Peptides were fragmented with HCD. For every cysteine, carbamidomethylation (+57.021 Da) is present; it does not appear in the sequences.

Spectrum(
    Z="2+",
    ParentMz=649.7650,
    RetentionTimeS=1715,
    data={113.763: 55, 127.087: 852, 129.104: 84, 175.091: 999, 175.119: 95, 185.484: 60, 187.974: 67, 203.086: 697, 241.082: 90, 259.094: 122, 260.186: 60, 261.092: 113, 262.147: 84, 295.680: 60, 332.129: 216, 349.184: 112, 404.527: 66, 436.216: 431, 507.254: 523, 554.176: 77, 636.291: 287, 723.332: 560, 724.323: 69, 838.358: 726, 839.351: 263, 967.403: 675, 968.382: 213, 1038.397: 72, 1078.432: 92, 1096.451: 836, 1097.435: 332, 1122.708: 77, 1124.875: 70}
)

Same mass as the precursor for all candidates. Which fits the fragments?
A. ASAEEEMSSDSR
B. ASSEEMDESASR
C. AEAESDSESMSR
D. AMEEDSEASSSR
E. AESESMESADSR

Option D.

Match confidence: confident, 99%
Ion assignments: 175.091 a2; 175.119 y1; 203.086 b2; 241.082 internal EE-18; 259.094 internal EE; 261.092 internal ME; 262.147 y2; 332.129 b3; 349.184 y3; 436.216 y4; 507.254 y5; 636.291 y6; 723.332 y7; 838.358 y8; 967.403 y9; 1078.432 y10-18; 1096.451 y10